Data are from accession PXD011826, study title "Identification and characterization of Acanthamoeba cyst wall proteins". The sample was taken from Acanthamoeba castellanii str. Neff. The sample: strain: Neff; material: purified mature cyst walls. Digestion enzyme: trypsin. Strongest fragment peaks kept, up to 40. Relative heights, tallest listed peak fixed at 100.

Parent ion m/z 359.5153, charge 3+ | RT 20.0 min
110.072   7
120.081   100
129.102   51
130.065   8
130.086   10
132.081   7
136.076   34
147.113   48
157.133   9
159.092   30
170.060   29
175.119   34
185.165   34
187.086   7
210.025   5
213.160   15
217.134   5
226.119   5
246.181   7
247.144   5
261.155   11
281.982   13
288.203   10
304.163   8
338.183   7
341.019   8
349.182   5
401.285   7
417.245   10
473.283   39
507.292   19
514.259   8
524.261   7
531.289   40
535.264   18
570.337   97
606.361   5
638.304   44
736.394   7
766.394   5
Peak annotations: 175.119 y1, 338.183 y2, 524.261 y3, 638.304 y4, 766.394 y5, 535.264 b4-18, 120.081 imm. F, 136.076 imm. Y, 159.092 imm. W
Possible sequences: {"FYKNWYR": "99%"}
Elemental formula: C54H69N13O11; Bond coverage: 5 of 6; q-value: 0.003; Precursor neutral mass: 1075.524 Da